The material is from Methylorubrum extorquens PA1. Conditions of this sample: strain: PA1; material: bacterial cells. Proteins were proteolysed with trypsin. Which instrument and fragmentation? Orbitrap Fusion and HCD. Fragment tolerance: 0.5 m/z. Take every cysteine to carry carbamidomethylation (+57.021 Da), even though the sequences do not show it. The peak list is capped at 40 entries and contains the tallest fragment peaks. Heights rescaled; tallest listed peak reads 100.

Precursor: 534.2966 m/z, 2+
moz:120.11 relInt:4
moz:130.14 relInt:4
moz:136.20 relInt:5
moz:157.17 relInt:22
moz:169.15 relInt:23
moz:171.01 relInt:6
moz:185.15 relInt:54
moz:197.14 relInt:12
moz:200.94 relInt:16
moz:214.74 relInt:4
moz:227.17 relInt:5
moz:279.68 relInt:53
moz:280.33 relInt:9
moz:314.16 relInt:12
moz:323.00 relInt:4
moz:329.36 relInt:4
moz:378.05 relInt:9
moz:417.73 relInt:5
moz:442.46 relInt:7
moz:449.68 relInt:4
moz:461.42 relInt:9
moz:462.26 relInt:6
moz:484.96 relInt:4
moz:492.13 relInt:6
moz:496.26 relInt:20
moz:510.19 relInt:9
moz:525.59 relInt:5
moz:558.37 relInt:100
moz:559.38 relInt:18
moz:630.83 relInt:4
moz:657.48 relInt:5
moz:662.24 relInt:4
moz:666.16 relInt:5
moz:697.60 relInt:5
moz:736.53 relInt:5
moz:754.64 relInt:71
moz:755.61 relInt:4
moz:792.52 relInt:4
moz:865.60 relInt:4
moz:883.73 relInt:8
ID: LAEPVPGGATR
Conf.: 99%
Molecular formula: C46H78N14O15
Precursor error: +1.4 ppm
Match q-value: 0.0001
Source protein: Bifunctional enzyme IspD/IspF (ispDF, A0AAX3WBI1)
Residues: 91-101
Peak identities: 157.17 [a2 or y1-H2O], 185.15 [b2], 279.68 [y6 2+], 314.16 [b3], 378.05 [y8 2+], 442.46 [y9 2+], 461.42 [y5], 510.19 [b5], 525.59 [parent-H2O 2+], 558.37 [y6], 559.38 [y6 iso1], 657.48 [y7], 736.53 [y8-H2O], 754.64 [y8], 755.61 [y8 iso1], 792.52 [b9], 883.73 [y9]